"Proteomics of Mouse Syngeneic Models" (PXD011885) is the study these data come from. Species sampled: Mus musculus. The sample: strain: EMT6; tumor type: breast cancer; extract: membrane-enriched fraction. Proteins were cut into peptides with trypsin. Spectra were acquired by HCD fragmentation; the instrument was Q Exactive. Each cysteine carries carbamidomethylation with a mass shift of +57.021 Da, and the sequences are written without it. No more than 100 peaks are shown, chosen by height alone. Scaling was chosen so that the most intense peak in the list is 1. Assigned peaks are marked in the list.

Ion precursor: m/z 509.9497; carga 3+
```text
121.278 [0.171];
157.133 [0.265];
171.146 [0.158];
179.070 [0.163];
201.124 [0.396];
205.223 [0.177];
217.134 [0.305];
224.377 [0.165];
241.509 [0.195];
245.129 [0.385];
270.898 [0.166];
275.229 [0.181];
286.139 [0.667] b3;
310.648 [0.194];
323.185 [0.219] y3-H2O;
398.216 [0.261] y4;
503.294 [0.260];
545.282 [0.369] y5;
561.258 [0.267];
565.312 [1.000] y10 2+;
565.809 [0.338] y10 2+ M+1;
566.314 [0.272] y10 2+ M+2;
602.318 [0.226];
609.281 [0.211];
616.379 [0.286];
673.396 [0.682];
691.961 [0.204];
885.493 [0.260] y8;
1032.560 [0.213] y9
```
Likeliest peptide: DGIIPFLQVFGHGK
Certainty: strong, 90%
Alternative assignments: none found
Modified residues: none
Molecular formula: C73H110N18O18
Precursor mass error: +1.8 ppm
Observed mass: 1526.827 Da
Order not fixed by the main ion series: D1-I3, L7-V9, G11-K14